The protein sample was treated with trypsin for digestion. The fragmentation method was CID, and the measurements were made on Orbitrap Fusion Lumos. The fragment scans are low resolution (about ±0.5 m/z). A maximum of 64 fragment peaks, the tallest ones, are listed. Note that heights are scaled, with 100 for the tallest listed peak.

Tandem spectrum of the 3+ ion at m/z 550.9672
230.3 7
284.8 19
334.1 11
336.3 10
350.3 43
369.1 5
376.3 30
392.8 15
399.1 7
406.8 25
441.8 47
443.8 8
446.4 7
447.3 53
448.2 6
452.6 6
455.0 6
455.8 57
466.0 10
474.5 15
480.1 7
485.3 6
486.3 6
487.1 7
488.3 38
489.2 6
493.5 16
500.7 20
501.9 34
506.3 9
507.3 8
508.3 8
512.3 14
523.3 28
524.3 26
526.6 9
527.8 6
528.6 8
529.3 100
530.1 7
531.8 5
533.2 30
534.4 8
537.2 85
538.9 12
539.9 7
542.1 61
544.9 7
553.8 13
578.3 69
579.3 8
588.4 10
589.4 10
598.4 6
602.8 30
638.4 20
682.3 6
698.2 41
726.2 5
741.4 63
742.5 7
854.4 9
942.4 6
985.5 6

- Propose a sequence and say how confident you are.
  [TMT6plex]-RIS[Phospho]MLYMAK[TMT6plex]
P(correct): 0.99

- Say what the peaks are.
  376.3 y1
447.3 y2
578.3 y3
741.4 y4
854.4 y5
985.5 y6
493.5 y6 2+
334.1 b3 2+
455.8 b5 2+
537.2 b6 2+
602.8 b7 2+
284.8 b3-H3PO4 2+
350.3 b4-H3PO4 2+
406.8 b5-H3PO4 2+
488.3 b6-H3PO4 2+
553.8 b7-H3PO4 2+
638.4 b8 2+ or a3
448.2 y2 M+1
579.3 y3 M+1
742.5 y4 M+1

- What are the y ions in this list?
  y1, y2, y3, y4, y5 and y6.